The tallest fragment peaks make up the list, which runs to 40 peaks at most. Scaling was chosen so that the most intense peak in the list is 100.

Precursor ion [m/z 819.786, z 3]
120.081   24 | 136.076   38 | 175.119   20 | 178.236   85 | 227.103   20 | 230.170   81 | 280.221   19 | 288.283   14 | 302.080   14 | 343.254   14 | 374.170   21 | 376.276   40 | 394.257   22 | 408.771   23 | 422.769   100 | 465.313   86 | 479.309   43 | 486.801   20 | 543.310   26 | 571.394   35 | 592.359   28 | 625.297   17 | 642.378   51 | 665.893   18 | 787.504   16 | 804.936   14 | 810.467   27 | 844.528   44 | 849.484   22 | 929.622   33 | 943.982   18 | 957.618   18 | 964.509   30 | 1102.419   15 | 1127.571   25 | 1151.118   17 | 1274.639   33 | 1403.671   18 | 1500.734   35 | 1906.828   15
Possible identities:
1. [+229.1629]-K[+229.1629]AEGIPEFYDYDVALIR (99%)
Modified residues: a TMT 6/10/11-plex tag on the N-terminus and a TMT 6/10/11-plex tag on K1
Chemical formula: C109[13C]8H179N23[15N]2O32
Calculated mass: 2456.3357 Da
Backbone bonds with an ion: 10 of 16
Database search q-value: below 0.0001
Protein match: Complement factor B (CFB, A0ABI7YSR0)
Position in protein: 565-581
Protein's organism: Felis catus
Observed mass: 2456.336 Da
Order not shown by the fragments: K1-E3, Y11-D12, V13-I16
Peaks accounted for:
120.081   24 (immonium F) | 136.076   38 (immonium Y) | 175.119   20 (y1) | 178.236   85 (unassigned) | 227.103   20 (internal PE) | 230.170   81 (tag ion) | 280.221   19 (unassigned) | 288.283   14 (unassigned) | 302.080   14 (unassigned) | 343.254   14 (unassigned) | 374.170   21 (internal PEF) | 376.276   40 (unassigned) | 394.257   22 (b3^2) | 408.771   23 (unassigned) | 422.769   100 (b4^2) | 465.313   86 (unassigned) | 479.309   43 (b5^2) | 486.801   20 (unassigned) | 543.310   26 (unassigned) | 571.394   35 (y5) | 592.359   28 (b7^2) | 625.297   17 (unassigned) | 642.378   51 (unassigned) | 665.893   18 (b8^2) | 787.504   16 (b3) | 804.936   14 (b10^2) | 810.467   27 (unassigned) | 844.528   44 (b4) | 849.484   22 (y7) | 929.622   33 (a5) | 943.982   18 (b12^2) | 957.618   18 (b5) | 964.509   30 (y8) | 1102.419   15 (unassigned) | 1127.571   25 (y9) | 1151.118   17 (unassigned) | 1274.639   33 (y10) | 1403.671   18 (y11) | 1500.734   35 (y12) | 1906.828   15 (unassigned)

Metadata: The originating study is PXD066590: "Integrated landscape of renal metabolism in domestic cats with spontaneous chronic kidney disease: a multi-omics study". Species of origin: Felis catus. Sample details: material: kidney medulla. The protease here was trypsin. Acquisition was done on Orbitrap Fusion Lumos.